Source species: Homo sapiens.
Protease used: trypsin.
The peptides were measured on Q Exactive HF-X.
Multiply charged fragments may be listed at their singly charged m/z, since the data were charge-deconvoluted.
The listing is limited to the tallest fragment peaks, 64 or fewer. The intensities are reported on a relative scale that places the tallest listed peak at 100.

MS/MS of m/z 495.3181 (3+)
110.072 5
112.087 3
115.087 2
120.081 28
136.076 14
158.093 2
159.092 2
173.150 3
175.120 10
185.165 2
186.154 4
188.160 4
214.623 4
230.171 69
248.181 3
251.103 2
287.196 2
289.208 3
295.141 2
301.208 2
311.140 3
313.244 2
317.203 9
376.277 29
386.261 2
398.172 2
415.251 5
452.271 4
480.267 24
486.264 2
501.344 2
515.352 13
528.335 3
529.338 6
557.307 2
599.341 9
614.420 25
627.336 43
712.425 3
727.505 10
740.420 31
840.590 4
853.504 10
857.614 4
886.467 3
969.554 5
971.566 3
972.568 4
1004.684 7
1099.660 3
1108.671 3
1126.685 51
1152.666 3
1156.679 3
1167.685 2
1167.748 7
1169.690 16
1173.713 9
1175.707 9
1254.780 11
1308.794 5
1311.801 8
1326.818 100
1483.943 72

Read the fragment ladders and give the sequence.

Charge 3+ and m/z 495.3181 put the neutral mass of the precursor at 1482.932 Da.

y ions in order from the C-terminus, measured from water plus a proton (19.018):
y1 376.277: +357.259 = K(+229.16)
y(n) 857.614: +481.337 = a gap, not read here
y(n) 1004.684: +147.070 = F
y(n) 1167.748: +163.064 = Y
Taking the last y ion from MH+ leaves 316.19 = S with the terminal +229.16

b-ion series, N-terminus onward, starting at 1.007 (a proton):
b1 317.203: +316.196 = S with the terminal +229.16
b2 480.267: +163.064 = Y
b3 627.336: +147.069 = F
b4 740.420: +113.084 = L/I
b5 853.504: +113.084 = L/I
b7 1108.671: +255.167 = tentatively R + V, order unknown
Mass difference, last b ion to MH+ minus H2O: 357.26 = K(+229.16)

The steps fix [TMT6plex]-SYFLL(255.167 Da)K[TMT6plex], where a mass stands for residues that they leave open. I and L are not distinguished.

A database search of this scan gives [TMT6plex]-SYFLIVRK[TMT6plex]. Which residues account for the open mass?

255.167: VR, 255.170 by calculation
Peptide mass: 1482.933 Da (calculated).

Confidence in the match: 99%
Peaks accounted for:
- 112.087: Imm-R-NH3
- 120.081: Imm-F
- 136.076: Imm-Y
- 230.171: intact tag
- 289.208: a1
- 317.203: b1
- 376.277: y1
- 452.271: a2
- 480.267: b2
- 515.352: y2-NH3
- 599.341: a3
- 614.420: y3-NH3
- 627.336: b3
- 712.425: a4
- 727.505: y4-NH3
- 740.420: b4
- 840.590: y5-NH3
- 853.504: b5
- 857.614: y5
- 1004.684: y6
- 1108.671: b7
- 1167.748: y7
- 1483.943: p